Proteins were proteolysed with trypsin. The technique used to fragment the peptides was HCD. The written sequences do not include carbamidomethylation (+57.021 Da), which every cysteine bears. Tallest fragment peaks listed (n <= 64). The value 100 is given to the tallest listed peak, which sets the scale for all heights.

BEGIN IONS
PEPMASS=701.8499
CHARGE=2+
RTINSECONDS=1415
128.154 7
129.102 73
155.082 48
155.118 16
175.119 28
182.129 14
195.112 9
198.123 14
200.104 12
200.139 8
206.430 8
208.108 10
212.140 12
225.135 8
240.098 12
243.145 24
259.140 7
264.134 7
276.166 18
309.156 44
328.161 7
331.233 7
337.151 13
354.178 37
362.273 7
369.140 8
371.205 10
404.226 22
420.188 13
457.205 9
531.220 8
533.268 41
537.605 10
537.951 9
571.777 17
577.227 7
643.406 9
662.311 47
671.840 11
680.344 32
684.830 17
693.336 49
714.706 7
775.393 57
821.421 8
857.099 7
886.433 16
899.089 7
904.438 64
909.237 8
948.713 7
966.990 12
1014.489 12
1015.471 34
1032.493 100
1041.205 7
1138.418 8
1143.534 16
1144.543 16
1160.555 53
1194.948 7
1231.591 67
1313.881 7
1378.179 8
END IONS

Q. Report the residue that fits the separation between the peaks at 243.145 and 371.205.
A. A gap of 128.060 fits glutamine (Q), residue mass 128.059.

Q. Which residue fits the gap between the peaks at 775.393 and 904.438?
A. The difference is 129.045, which corresponds to glutamate (E), residue mass 129.043.

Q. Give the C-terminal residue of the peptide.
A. R (arginine).

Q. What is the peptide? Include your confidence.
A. (+43.01)-KAQQELEEQTR
Confidence in the match: near certain
Lower-ranked matches: nothing close

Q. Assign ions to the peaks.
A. 175.119 is y(1), 200.104 is int AQ, 225.135 is b(2)-18, 243.145 is b(2), 259.140 is y(2)-17, 276.166 is y(2), 328.161 is int AQQ, 354.178 is b(3)-17, 371.205 is b(3), 404.226 is y(3), 457.205 is int AQQE, 533.268 is y(4), 571.777 is y(9)-18^2+, 662.311 is y(5), 693.336 is precursor-17^2+, 775.393 is y(6), 886.433 is y(7)-18, 904.438 is y(7), 1014.489 is y(8)-18, 1015.471 is y(8)-17, 1032.493 is y(8), 1143.534 is y(9)-17, 1144.543 is y(9)-17 isotope, 1160.555 is y(9), 1231.591 is y(10)

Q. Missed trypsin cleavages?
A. Uncut after K1; total 1.

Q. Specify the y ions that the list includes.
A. y1, y2, y3, y4, y5, y6, y7, y8, y9 and y10.